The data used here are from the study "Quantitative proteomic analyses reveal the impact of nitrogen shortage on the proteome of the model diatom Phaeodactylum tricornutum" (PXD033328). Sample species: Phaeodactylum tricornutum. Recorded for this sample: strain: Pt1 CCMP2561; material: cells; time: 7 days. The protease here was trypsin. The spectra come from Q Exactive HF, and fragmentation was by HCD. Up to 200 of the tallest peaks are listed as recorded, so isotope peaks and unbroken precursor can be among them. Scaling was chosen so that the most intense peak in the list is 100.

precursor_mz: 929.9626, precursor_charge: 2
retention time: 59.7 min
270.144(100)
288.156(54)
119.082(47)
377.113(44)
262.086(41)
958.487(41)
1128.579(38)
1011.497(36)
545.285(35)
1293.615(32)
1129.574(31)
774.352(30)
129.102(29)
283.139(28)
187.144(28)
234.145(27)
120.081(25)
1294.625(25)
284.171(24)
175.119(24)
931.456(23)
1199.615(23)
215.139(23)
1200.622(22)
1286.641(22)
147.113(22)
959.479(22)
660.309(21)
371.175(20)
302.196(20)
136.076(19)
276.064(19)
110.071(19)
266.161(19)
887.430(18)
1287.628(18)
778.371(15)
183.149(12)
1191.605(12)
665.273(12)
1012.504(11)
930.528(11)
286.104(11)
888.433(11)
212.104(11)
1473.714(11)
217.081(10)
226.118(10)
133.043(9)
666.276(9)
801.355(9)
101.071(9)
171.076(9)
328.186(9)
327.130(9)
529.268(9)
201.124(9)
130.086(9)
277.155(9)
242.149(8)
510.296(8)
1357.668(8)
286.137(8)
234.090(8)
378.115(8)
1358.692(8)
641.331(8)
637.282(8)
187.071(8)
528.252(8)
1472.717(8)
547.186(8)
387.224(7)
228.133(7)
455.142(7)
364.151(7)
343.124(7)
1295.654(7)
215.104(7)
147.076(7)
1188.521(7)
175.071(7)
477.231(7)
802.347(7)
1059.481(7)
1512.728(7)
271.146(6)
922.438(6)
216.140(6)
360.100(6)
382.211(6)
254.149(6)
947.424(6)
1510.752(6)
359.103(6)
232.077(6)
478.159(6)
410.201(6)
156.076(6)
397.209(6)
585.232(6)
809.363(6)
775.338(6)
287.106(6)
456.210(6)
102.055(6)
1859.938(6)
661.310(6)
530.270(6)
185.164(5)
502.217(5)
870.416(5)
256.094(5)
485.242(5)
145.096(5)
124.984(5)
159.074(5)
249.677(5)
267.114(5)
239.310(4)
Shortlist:
* SSIVDASAGIALNDNFHK (0.90)
Precursor mass error: -6.2 ppm
Explained intensity: 41%
Protein match: Glyceraldehyde-3-phosphate dehydrogenase (GapC2, Q9M7R3)
Protein positions: 292-309
Species: Phaeodactylum tricornutum
Observed mass: 1857.911 Da
Fragment matches: 147.113 (y1) | 284.171 (y2) | 545.285 (y4) | 774.352 (y6) | 887.430 (y7) | 958.487 (y8) | 1128.579 (y10) | 1286.641 (y12) | 1357.668 (y13) | 1472.717 (y14) | 175.071 (b2) | 288.156 (b3) | 387.224 (b4) | 660.309 (b7) | 1199.615 (b13) | 129.102 (y1-H2O) | 130.086 (y1-NH3) | 266.161 (y2-H2O) | 528.252 (y4-NH3) | 870.416 (y7-NH3) | 270.144 (b3-H2O) | 147.076 (a2) | 242.149 (internal AGI) | 286.137 (internal VDA) | 328.186 (internal IVD) | 110.071 (immonium H) | 120.081 (immonium F) | 271.146 (b3-H2O isotope) | 661.310 (b7 isotope) | 888.433 (y7 isotope) | 1129.574 (y10 isotope) | 1200.622 (b13 isotope) | 1473.714 (y14 isotope)